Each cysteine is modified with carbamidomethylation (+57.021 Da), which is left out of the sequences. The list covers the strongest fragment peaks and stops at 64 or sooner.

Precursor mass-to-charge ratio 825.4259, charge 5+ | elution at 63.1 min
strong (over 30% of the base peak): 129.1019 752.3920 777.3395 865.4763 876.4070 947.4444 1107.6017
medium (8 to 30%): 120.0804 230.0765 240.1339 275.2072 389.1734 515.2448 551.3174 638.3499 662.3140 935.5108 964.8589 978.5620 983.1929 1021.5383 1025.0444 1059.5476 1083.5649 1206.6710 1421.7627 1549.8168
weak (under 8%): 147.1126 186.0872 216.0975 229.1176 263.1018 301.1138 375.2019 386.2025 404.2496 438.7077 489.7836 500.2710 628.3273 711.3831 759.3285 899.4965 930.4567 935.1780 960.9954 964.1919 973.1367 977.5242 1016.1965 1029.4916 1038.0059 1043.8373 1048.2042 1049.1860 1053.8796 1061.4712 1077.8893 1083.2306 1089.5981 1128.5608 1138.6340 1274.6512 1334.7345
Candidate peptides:
1) KQEEFDVANN[Deamidated]GSSQANKLIKEELQSQVELLNSFEKK | tentative
2) KQEEFDVANNGSSQANKLIKEELQSQVELLNSFEKK picked at isotope +1 | doubtful
3) KQEEFDVANNGSSQAN[Deamidated]KLIKEELQSQVELLNSFEKK | doubtful
Protein match: Tripeptidyl-peptidase 2 (TPP2, P29144)
Taxon: Homo sapiens
Labelled peaks under the best match:
147.1126  y1
275.2072  y2
404.2496  y3
551.3174  y4
638.3499  y5
752.3920  y6
865.4763  y7
978.5620  y8
489.7836  y8 2+
1107.6017  y9
1206.6710  y10
1334.7345  y11
1421.7627  y12
711.3831  y12 2+
1549.8168  y13
960.9954  y16 2+
1025.0444  y17 2+
935.1780  y24 3+
964.1919  y25 3+
983.1929  y26 3+
1021.5383  y27 3+
1059.5476  y28 3+
1083.2306  y29 3+
386.2025  b3
515.2448  b4
662.3140  b5
777.3395  b6
389.1734  b6 2+
876.4070  b7
438.7077  b7 2+
947.4444  b8
1038.0059  b19 2+
930.4567  b25 3+
973.1367  b26 3+
1049.1860  b28 3+
129.1019  y1-H2O
1089.5981  y9-H2O
240.1339  b2-NH3
120.0804  b2-H2O 2+
759.3285  b6-H2O
1029.4916  b19-NH3 2+
186.0872  int. AN
216.0975  int. SQ
229.1176  int. VE
230.0765  int. NN[Deamidated]
263.1018  int. FD
301.1138  int. ANN[Deamidated]
500.2710  int. IKEE
935.5108  y24 3+ isotope
1083.5649  y29 3+ isotope

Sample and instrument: The sample derives from Homo sapiens. The sample: clinical group: histologically normal; time: fetal; material: testis; extract: basic reversed-phase peptide fractionation; method: basic reversed-phase fractionation, LTQ Orbitrap Elite; fraction: 09. The sample was digested using trypsin. Fragmentation mode: HCD.